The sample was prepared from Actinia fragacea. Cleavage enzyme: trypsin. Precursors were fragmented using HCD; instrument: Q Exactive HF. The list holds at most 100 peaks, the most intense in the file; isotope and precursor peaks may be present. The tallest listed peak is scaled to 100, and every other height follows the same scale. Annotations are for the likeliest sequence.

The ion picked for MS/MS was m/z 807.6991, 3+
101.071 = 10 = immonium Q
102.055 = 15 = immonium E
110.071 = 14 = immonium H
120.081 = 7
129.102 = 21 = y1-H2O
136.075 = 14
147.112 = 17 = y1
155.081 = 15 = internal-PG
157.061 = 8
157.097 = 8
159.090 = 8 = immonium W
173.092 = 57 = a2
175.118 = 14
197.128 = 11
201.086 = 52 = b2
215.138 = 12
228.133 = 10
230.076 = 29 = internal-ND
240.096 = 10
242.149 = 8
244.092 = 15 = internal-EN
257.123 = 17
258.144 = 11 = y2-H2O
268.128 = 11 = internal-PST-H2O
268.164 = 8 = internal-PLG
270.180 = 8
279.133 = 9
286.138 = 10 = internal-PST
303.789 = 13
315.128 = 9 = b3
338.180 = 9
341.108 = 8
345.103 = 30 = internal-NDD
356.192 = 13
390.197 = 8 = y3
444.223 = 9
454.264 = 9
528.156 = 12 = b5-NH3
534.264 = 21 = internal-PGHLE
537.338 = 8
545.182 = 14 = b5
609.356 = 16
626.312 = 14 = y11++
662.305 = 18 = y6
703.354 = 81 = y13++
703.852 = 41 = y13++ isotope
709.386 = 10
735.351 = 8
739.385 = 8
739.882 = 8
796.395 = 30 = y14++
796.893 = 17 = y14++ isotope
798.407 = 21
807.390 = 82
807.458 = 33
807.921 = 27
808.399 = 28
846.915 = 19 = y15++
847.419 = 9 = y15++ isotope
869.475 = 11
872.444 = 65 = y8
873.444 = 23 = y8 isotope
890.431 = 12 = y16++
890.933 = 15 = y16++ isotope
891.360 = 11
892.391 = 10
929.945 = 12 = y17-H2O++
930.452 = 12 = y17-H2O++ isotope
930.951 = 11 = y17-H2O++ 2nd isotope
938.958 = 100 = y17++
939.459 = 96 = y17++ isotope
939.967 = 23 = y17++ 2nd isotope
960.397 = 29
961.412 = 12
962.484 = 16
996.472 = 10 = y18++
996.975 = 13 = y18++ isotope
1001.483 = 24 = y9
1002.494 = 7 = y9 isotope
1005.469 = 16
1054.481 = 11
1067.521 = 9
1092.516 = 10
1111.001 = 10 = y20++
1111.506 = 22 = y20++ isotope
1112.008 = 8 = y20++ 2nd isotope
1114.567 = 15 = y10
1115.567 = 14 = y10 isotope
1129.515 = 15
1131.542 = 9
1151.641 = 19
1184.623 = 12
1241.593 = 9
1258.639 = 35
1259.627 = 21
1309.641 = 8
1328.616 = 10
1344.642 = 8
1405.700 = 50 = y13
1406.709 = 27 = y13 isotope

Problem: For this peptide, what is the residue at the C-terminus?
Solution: Residue: lysine (K).

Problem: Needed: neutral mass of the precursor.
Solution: The neutral mass is 2420.075 Da, from (m/z − 1.00728) × 3.

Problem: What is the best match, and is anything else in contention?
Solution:
* AENDDPSTWPGHLEPLGSQNEK (99%)

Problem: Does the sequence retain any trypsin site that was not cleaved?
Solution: Zero.

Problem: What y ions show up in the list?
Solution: y1, y3, y6, y8, y9, y10, y11, y13, y14, y15, y16, y17, y18 and y20.